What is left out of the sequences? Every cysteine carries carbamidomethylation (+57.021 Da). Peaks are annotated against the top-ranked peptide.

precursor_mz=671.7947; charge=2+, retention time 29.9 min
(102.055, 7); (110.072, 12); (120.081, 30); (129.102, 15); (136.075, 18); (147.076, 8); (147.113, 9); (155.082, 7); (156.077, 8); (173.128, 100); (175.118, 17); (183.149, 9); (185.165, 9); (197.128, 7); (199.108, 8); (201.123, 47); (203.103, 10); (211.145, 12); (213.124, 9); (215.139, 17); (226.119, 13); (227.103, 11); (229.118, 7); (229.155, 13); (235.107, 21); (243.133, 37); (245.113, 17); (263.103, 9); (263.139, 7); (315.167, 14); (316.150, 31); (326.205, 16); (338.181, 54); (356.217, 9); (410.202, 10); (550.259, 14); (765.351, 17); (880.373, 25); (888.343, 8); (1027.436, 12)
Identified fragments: 120.081 -> imm F, 136.075 -> imm Y, 173.128 -> a2, 175.118 -> y1, 201.123 -> b2, 226.119 -> int. QP, 229.118 -> int. LD, 235.107 -> int. DF-CO, 263.103 -> int. DF, 316.150 -> b3, 338.181 -> y2, 550.259 -> y4, 765.351 -> y6, 880.373 -> y7, 1027.436 -> y8
Proposed sequence: SLDFN[+0.9840]SQPDYR (99%)
Modifications: deamidation on N5 | Formula: C58H83N15O22 | Error: -6.6 ppm | Bond coverage: 7 of 10

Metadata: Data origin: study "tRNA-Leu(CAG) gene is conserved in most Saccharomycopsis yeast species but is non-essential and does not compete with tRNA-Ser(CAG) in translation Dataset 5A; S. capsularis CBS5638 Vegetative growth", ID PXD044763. Sample source (organism): Saccharomycopsis capsularis. Protein digestion was performed with trypsin. Instrument: Q Exactive, HCD.